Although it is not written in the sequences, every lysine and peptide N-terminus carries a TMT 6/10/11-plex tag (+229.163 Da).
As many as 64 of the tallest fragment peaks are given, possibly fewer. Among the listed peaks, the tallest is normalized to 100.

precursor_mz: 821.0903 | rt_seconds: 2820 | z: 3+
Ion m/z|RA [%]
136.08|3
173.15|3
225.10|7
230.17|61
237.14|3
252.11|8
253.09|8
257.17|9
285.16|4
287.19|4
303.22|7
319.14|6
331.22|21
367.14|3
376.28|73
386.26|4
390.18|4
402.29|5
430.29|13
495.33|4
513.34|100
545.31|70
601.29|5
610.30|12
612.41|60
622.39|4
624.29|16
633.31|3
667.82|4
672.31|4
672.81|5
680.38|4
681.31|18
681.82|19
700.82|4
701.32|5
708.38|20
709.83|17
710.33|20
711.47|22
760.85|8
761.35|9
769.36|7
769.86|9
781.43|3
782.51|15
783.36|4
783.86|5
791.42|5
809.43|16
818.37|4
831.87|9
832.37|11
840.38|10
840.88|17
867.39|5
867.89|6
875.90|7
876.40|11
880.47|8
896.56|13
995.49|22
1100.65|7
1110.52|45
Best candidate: TVDYTADDHNGFNAVVHK
Confidence in the match: near certain
Could also be: none
Formula: C103[13C]8H167N27[15N]2O34
Theoretical neutral mass: 2460.2439 Da
Precursor error: +2.1 ppm
Matched intensity: 91%
Cleavages seen: 17 of 17
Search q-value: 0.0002
Protein's organism: Drosophila melanogaster
Neutral mass: 2460.249 Da
Residues the ladder does not order: none
Ion assignments: y2 at 513.34; y1 at 376.28; b3 at 545.31; intact tag at 230.17; y3 at 612.41; b8 at 1110.52; y4 at 711.47; b7 at 995.49; b1 at 331.22; b4 at 708.38; b11^2 isotope at 710.33; b10^2 isotope at 681.82; b10^2 at 681.31; b13^2 isotope at 840.88; b11^2 at 709.83; b5 at 809.43; b9^2 at 624.29; y5 at 782.51; b2 at 430.29; y6 at 896.56; b14^2 isotope at 876.40; b13-NH3^2 isotope at 832.37; b13^2 at 840.38; y2^2 at 257.17; b13-NH3^2 at 831.87; HN internal at 252.11; DH internal at 253.09; b6 at 880.47; y8 at 1100.65; a1 at 303.22; DH-CO internal at 225.10; b14^2 at 875.90; b14-NH3^2 isotope at 867.89; NGF internal at 319.14; b12^2 isotope at 783.86; a2 at 402.29; b11-H2O^2 isotope at 701.32; b10-H2O^2 isotope at 672.81; b14-NH3^2 at 867.39; b10-H2O^2 at 672.31; b11-H2O^2 at 700.82; y2-H2O at 495.33; b12^2 at 783.36; NAV internal at 285.16; a4 at 680.38; GFNA internal at 390.18; Imm-Y at 136.08; a5 at 781.43; VH internal at 237.14; DHN internal at 367.14

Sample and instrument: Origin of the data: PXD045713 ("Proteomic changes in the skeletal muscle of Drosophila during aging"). Species: Drosophila melanogaster. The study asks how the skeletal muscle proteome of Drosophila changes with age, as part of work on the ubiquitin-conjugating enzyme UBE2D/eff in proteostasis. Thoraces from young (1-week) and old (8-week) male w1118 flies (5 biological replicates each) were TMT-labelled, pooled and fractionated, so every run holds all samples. Conditions of this sample: run type: fraction series; strain: w1118; material: thorax (skeletal muscle), male; mixed conditions: age 1 week and 8 weeks; fraction: 14. The protease here was trypsin. The fragmentation method was HCD, and the measurements were made on Orbitrap Fusion.